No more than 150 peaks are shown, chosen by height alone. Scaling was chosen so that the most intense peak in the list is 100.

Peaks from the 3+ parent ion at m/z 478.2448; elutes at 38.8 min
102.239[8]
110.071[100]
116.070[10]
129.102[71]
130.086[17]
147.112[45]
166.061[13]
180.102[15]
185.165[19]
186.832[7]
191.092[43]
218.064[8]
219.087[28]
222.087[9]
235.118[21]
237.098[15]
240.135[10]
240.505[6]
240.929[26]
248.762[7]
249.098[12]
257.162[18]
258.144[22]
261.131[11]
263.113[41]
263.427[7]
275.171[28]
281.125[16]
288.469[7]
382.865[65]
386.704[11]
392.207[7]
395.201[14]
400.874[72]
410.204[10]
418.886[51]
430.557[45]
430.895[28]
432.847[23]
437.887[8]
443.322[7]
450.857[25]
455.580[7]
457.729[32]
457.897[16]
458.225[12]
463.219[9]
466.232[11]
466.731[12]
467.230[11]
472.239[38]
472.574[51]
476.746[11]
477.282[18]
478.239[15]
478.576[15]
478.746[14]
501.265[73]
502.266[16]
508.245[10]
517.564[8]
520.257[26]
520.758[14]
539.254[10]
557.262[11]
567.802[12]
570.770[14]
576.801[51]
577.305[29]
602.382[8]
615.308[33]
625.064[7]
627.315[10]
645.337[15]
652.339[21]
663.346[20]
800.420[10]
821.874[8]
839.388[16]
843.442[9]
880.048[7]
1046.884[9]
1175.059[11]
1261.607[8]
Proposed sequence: (ac)-THLSLSHNPEQK 0.99
Modified residues: acetylation on the N-terminus
Formula: C61H97N19O21
Error: +1.3 ppm
Observed mass: 1431.713 Da
Order not fixed by the main ion series: S4-L5, S6-H7, P9-E10
Assignments:
mz,ion
110.071,immonium H
501.265,y(4)+
129.102,y(1)-H2O+
472.574,p-NH3+++
576.801,y(10)++
147.112,y(1)+
430.557,y(11)+++
263.113,b(2)-H2O+
472.239,p-H2O+++
615.308,y(5)+
457.729,b(8)-H2O++
577.305,y(10)++ iso1
275.171,y(2)+
430.895,y(11)+++ iso1
520.257,y(9)++
258.144,y(2)-NH3+
663.346,b(6)-H2O+
257.162,y(2)-H2O+
130.086,y(1)-NH3+
502.266,y(4)+ iso1
839.388,y(7)+
281.125,b(2)+
478.239,p+++
645.337,y(11)++
478.576,p+++ iso1
570.770,b(10)-H2O++
520.758,y(9)++ iso1
458.225,b(8)-NH3++
466.731,b(8)++
567.802,y(10)-H2O++
467.230,b(8)++ iso1
116.070,a(1)+

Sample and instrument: This sample is of Homo sapiens origin. Proteins were subjected to digestion with trypsin. How were the ions fragmented? By HCD.